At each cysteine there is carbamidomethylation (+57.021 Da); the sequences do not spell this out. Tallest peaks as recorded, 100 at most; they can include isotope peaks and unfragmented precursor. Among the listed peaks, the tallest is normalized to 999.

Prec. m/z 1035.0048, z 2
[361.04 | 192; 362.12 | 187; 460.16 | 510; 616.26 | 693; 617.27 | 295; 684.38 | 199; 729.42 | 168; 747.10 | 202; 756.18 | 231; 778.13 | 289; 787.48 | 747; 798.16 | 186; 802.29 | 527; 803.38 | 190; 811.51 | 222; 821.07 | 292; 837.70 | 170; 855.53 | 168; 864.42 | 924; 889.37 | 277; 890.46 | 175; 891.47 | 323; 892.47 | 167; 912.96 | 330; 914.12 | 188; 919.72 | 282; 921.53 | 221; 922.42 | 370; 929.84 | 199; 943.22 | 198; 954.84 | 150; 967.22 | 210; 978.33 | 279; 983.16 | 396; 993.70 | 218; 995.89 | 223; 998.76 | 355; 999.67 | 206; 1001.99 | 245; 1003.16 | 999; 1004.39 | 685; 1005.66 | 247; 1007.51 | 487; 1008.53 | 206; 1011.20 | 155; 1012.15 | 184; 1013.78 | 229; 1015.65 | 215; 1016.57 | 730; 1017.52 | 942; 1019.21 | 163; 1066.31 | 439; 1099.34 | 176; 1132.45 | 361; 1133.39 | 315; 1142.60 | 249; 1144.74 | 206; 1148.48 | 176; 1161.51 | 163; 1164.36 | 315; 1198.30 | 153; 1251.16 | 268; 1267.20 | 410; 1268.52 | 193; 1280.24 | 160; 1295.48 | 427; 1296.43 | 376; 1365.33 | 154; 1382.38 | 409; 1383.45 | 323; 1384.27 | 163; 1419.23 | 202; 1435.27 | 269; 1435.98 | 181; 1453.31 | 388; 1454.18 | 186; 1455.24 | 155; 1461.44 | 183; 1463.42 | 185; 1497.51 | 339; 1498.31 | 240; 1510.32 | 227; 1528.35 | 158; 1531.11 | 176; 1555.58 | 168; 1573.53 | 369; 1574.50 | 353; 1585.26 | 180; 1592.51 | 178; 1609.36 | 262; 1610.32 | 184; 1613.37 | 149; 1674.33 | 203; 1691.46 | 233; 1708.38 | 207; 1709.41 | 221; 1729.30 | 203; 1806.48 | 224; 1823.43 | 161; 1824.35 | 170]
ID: LLNGSSDSYENSSVGVVDVK
Confidence in the match: 99%
Lower-ranked matches: none close
PTMs: none | Calculated monoisotopic mass: 2067.9960 Da | Neutral mass: 2067.995 Da | Residues whose order the peaks leave open: L2-S6, S13-V14, G15-V16, D18-K20
Assignments:
361.04	y3
460.16	y4
616.26	y6
617.27	y6 isotope
756.18	b8-H2O
802.29	y8
803.38	y8 isotope
889.37	y9
890.46	y9 isotope
978.33	y19++
1066.31	b10
1132.45	y11
1133.39	y11 isotope
1295.48	y12
1296.43	y12 isotope
1382.38	y13
1383.45	y13 isotope
1497.51	y14
1592.51	b16-NH3

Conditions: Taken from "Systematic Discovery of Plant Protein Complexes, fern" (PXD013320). Sample source (organism): Ceratopteris richardii. Conditions of this sample: run type: fraction series; material: frond extract; extract: native extract, size exclusion chromatography. Enzyme used for proteolysis: trypsin. Data acquired on Orbitrap Fusion. Fragment m/z values are accurate only to about 0.5.